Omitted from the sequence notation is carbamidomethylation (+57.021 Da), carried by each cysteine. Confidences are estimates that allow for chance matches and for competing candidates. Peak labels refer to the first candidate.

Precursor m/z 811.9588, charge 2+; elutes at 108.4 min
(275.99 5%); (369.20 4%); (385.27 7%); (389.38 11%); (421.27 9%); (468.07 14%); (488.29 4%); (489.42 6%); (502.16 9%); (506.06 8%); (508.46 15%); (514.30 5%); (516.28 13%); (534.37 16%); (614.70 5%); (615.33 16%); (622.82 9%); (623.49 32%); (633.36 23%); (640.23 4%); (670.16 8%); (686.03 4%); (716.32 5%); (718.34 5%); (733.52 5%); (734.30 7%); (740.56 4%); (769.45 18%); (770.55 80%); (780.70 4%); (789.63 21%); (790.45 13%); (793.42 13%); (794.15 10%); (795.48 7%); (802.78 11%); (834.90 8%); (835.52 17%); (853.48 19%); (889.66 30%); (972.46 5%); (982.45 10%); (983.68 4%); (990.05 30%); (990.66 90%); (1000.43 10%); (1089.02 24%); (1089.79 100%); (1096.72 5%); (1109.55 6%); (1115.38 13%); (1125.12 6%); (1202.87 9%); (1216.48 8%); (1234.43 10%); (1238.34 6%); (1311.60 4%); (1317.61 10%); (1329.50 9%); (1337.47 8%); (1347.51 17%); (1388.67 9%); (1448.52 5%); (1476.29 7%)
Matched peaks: 389.38 -> y3-H2O, 534.37 -> b4-H2O, 615.33 -> y5-NH3, 623.49 -> a5, 633.36 -> b5-H2O, 802.78 -> precursor-H2O++, 972.46 -> y8, 1216.48 -> b10, 1329.50 -> b11
What it could be:
#1 FFCPVILNPKLFK	more likely than not, 65%
#2 IGVADAINELLEPIR	less likely, 10%
The fragments do not clearly separate these candidates.
Measured neutral mass: 1621.903 Da

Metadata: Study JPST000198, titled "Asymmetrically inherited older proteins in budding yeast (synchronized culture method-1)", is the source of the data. Organism: Saccharomyces cerevisiae. Sample details: material: mother cells; treatment: alpha-factor synchronization; time: one cell cycle after G1 release; fraction: fraction 2. The protease here was trypsin. The instrument used was LTQ Orbitrap. Fragment tolerance: 0.5 m/z.